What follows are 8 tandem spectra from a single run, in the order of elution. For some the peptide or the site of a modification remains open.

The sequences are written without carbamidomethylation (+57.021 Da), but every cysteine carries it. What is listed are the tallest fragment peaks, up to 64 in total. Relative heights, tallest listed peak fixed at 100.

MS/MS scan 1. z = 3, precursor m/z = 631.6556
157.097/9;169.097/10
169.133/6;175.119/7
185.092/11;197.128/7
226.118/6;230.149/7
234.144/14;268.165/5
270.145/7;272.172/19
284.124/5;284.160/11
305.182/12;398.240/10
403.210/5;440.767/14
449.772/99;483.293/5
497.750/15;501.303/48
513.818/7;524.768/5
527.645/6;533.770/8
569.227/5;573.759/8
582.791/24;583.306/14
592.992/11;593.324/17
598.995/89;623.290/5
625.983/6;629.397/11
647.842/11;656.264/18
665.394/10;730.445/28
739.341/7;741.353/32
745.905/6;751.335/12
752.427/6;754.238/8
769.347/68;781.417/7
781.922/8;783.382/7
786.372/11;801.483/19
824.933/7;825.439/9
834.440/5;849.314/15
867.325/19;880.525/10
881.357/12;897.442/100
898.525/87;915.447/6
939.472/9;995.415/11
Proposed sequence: none found

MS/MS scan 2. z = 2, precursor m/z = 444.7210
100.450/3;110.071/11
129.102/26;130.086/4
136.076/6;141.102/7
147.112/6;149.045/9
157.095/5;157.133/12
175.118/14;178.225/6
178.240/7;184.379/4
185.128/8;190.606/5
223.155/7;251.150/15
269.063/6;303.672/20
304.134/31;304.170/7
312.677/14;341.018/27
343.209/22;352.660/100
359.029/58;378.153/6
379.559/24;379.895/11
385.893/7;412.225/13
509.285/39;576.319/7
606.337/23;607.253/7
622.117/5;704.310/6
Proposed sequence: LAPPS[Phospho]PAR
Est. probability: 0.85
From protein: Liprin-alpha-3 (Ppfia3, P60469)
Position in protein: 679-686
Order not shown by the fragments: L1-A2, P4-S5, P6-A7
Fragment matches:
175.118 → y1
343.209 → y3
607.253 → y5
304.134 → y5++
704.310 → y6
352.660 → y6++
185.128 → b2
412.225 → y4-H3PO4
509.285 → y5-H3PO4
606.337 → y6-H3PO4
303.672 → y6-H3PO4++
157.133 → a2

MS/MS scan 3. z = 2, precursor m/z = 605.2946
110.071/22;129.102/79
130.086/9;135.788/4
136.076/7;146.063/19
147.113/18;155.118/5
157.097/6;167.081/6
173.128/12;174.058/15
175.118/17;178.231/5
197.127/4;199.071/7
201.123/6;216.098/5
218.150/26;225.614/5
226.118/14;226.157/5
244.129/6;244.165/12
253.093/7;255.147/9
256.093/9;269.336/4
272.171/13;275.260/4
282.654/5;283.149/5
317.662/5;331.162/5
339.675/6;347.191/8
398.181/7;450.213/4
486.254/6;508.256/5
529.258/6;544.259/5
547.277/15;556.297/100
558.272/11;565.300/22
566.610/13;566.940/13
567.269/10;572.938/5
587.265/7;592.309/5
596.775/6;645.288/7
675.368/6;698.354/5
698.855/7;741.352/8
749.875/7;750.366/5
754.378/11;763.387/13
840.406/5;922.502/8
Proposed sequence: no reliable match

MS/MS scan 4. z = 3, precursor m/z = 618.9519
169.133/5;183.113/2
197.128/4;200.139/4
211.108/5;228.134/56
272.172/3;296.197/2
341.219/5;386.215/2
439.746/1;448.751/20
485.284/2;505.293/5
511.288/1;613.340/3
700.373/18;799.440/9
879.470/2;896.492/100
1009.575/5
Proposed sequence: QVNIVGT[Phospho]S[Phospho]PPSQPSRK
Est. probability: 0.40
Fragment matches:
799.440 → y7
896.492 → y8
448.751 → y8++
228.134 → b2
879.470 → y8-NH3
439.746 → y8-H2O++
211.108 → b2-NH3
200.139 → a2
Another precursor seems to contribute: LNIPVSQVNPR [z=2] - y2 272.172, b3 341.219, y3 386.215, y4 485.284, y5 613.340, y6 700.373, y9 1009.575

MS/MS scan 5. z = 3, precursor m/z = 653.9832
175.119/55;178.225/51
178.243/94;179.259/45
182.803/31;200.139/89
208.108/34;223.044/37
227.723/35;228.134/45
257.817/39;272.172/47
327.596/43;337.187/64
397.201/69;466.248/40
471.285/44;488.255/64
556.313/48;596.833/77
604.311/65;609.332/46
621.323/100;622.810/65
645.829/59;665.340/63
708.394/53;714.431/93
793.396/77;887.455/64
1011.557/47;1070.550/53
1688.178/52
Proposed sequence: IEREHQIS[Phospho]PGDFPNLK
Est. probability: 0.90
From protein: EH domain-containing protein 3 (Ehd3, Q9QXY6)
Position in protein: 342-357
Order not shown by the fragments: I1-H5, I7-S8, P9-F12, P13-K16
Fragment matches:
471.285 → y4
887.455 → y8
665.340 → b5
793.396 → b6
397.201 → b6++
488.255 → b8-H3PO4++
622.810 → b11-H3PO4++
621.323 → precursor-H3PO4+++

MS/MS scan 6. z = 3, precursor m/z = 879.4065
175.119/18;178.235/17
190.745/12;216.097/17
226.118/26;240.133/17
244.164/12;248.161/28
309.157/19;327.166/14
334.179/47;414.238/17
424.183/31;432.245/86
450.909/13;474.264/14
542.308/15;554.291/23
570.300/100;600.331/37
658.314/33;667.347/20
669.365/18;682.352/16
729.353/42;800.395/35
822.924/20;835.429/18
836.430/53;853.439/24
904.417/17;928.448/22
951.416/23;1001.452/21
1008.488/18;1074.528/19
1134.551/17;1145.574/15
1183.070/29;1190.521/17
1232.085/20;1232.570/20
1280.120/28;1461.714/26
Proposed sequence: no confident match

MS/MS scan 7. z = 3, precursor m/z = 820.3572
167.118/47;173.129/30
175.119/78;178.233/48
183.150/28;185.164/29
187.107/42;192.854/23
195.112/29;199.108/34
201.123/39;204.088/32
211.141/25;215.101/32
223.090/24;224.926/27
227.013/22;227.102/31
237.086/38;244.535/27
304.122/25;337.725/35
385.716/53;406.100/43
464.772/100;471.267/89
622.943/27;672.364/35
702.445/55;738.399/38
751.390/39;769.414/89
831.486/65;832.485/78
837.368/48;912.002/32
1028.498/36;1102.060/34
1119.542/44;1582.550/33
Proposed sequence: no reliable match

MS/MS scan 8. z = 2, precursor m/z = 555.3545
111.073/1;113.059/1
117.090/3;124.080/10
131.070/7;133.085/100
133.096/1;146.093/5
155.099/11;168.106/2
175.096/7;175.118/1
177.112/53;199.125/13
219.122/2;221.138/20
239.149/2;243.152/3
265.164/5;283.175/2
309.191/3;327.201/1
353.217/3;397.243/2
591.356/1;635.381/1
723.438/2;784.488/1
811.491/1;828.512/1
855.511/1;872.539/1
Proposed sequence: no reliable match

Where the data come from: The analysed material came from Mus musculus. Recorded for this sample: strain: C57; material: sensorimotor cortex homogenate; treatment: alpha-synuclein preformed fibrils; time: 3 months post-injection; extract: phosphopeptide enrichment (PolyMAC). Enzymatic digestion was performed using trypsin. Instrument used: Orbitrap Fusion Lumos. Fragmentation used: HCD.